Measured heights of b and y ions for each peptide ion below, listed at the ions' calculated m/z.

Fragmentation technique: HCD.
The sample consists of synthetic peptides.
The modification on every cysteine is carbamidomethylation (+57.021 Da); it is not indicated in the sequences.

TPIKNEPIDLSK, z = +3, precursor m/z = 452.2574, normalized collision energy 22
(147.113,89) = y1
(174.118,3) = y3++
(199.108,250) = b2
(231.632,15) = y4++
(234.145,123) = y2
(277.668,46) = b5++
(288.174,3) = y5++
(312.192,60) = b3
(336.700,999) = y6++
(342.190,481) = b6++
(347.229,240) = y3
(390.716,603) = b7++
(401.221,5) = y7++
(447.258,336) = b8++
(458.243,7) = y8++
(462.256,727) = y4
(504.772,168) = b9++
(522.290,188) = y9++
(554.330,38) = b5
(561.314,33) = b10++
(575.340,211) = y5
(578.832,641) = y10++
(604.830,24) = b11++
(627.359,765) = y11++
(672.393,418) = y6
(683.372,190) = b6
(780.425,15) = b7
(801.435,15) = y7
(893.509,7) = b8
(915.478,60) = y8
(1008.536,9) = b9
(1043.573,14) = y9

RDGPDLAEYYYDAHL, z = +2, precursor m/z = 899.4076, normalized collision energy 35
(269.161,805) = y2
(272.135,207) = b2
(329.157,62) = b3
(340.198,216) = y3
(363.182,42) = b7++
(455.225,84) = y4
(541.237,790) = b5
(618.288,75) = y5
(654.321,168) = b6
(725.358,143) = b7
(854.400,708) = b8
(1017.464,439) = b9
(1180.527,243) = b10
(1343.590,54) = b11
(1458.617,999) = b12
(1529.654,218) = b13

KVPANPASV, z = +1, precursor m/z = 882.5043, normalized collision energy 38
(118.086,16) = y1
(205.118,226) = y2
(228.171,71) = b2
(276.155,85) = y3
(325.223,40) = b3
(373.208,999) = y4
(487.251,162) = y5
(510.303,56) = b5
(655.341,276) = y7
(754.409,30) = y8

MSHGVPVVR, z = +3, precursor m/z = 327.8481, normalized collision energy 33
(175.119,999) = y1
(178.573,48) = b3++
(207.084,67) = b4++
(235.658,232) = y4++
(274.187,707) = y2
(356.139,88) = b3
(373.256,737) = y3
(413.160,272) = b4
(470.309,819) = y4
(512.229,130) = b5
(569.377,21) = y5
(626.398,261) = y6

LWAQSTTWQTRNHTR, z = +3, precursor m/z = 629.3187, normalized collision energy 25
(175.119,13) = y1
(300.171,202) = b2
(371.208,26) = b3
(499.266,12) = b4
(527.268,15) = y4
(549.781,13) = y8++
(600.305,11) = y9++
(650.829,52) = y10++
(694.345,194) = y11++
(758.374,236) = y12++
(793.893,999) = y13++
(886.932,86) = y14++

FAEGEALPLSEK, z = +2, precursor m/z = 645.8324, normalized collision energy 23
(147.113,141) = y1
(219.113,825) = b2
(348.155,310) = b3
(363.187,124) = y3
(405.177,87) = b4
(534.219,197) = b5
(536.780,227) = y10++
(572.298,87) = y11++
(573.324,999) = y5
(605.257,188) = b6
(686.408,347) = y6
(718.341,234) = b7
(757.445,501) = y7
(886.488,148) = y8
(943.509,510) = y9
(1072.552,426) = y10
(1143.589,86) = y11

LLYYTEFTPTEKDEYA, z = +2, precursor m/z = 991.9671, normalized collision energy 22
(227.175,325) = b2
(253.118,518) = y2
(390.239,241) = b3
(783.392,345) = b6
(865.912,386) = b14++
(878.883,333) = y14++
(930.461,247) = b7
(947.443,635) = b15++
(952.426,999) = y8
(1031.508,411) = b8
(1053.474,599) = y9
(1430.632,287) = y12
(1730.816,223) = b14

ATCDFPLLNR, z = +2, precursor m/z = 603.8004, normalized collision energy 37
(173.092,75) = b2
(175.119,297) = y1
(289.162,81) = y2
(306.695,56) = y5++
(402.246,106) = y3
(448.150,42) = b4
(515.330,90) = y4
(612.383,999) = y5
(759.451,496) = y6
(874.478,320) = y7
(1034.509,206) = y8

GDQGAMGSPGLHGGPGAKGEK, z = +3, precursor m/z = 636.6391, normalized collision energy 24
(173.056,85) = b2
(301.114,126) = b3
(333.177,18) = y3
(358.136,73) = b4
(429.173,133) = b5
(461.272,4) = y4
(469.246,16) = y10++
(554.299,8) = y12++
(560.213,121) = b6
(602.825,249) = y13++
(617.235,16) = b7
(646.341,146) = y14++
(674.852,939) = y15++
(686.383,9) = y7
(704.267,15) = b8
(740.372,999) = y16++
(743.405,7) = y8
(775.891,301) = y17++
(800.426,29) = y9
(804.402,938) = y18++
(868.431,48) = y19++
(937.485,18) = y10
(1204.643,5) = y13

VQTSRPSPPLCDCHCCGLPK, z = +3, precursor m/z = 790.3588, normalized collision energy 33
(147.113,202) = y1
(228.134,141) = b2
(244.166,999) = y2
(357.250,41) = y3
(378.704,72) = b7++
(414.271,37) = y4
(416.214,58) = b4
(427.230,102) = b8++
(436.199,57) = y7++
(475.756,60) = b9++
(572.315,123) = b5
(574.302,46) = y5
(612.314,43) = b11++
(653.743,62) = y10++
(734.332,144) = y6
(756.400,213) = b7
(807.338,62) = y13++
(818.372,97) = b14++
(871.391,57) = y7
(898.387,76) = b15++
(899.381,45) = y15++
(1006.913,275) = b17++
(1063.455,132) = b18++
(1071.471,159) = y18++
(1146.449,104) = y9
(1306.479,75) = y10
(1338.647,170) = b12
(1498.678,43) = b13

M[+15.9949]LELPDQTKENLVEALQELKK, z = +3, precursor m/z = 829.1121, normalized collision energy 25
(147.113,59) = y1
(261.127,450) = b2
(275.208,29) = y2
(388.292,24) = y3
(390.169,530) = b3
(415.261,12) = y7++
(479.782,22) = y8++
(503.253,325) = b4
(517.334,21) = y4
(529.316,26) = y9++
(585.858,17) = y10++
(600.306,11) = b5
(642.880,16) = y11++
(645.393,50) = y5
(658.314,62) = b11++
(714.856,91) = b12++
(758.477,51) = y6
(764.390,42) = b13++
(821.972,37) = y14++
(864.430,35) = b15++
(886.002,42) = y15++
(943.515,43) = y16++
(958.557,173) = y8
(992.042,999) = y17++
(1048.583,350) = y18++
(1057.625,90) = y9
(1113.105,267) = y19++
(1169.647,33) = y20++
(1413.795,17) = y12